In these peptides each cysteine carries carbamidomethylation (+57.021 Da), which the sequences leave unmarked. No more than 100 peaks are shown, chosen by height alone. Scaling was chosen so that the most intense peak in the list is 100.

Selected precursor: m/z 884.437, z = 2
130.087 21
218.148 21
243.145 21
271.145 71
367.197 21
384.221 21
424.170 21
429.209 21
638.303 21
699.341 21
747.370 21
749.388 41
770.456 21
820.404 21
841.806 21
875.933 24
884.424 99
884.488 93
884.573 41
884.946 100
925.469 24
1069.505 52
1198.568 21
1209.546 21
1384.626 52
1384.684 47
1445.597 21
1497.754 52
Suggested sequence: NGVIWESGNHDELVAK
Certainty: 90%
Not ruled out: none
Matched intensity: 58%; Bonds covered: 7 of 15; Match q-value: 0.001
Peak annotations: y1-NH3 130.09, y2 218.15, a3 243.15, b3 271.15, b4-NH3 367.20, b4 384.22, internal-IWE 429.21, b6 699.34, y13^2 749.39, precursor-NH3^2 875.93, precursor^2 884.42, y8 925.47, y10 1069.51, y11 1198.57, b11 1209.55, y12 1384.63, y13 1497.75

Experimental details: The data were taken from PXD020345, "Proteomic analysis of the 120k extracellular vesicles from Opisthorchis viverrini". Species: Opisthorchis viverrini. Sample details: material: 120k extracellular vesicles from adult worm excretory/secretory products; medium: RPMI 1640 with 1% glucose; extract: intravesicular cargo proteins (sonication release); fraction: gel slice 1. Enzyme used for proteolysis: trypsin. Acquisition instrument: TripleTOF 6600.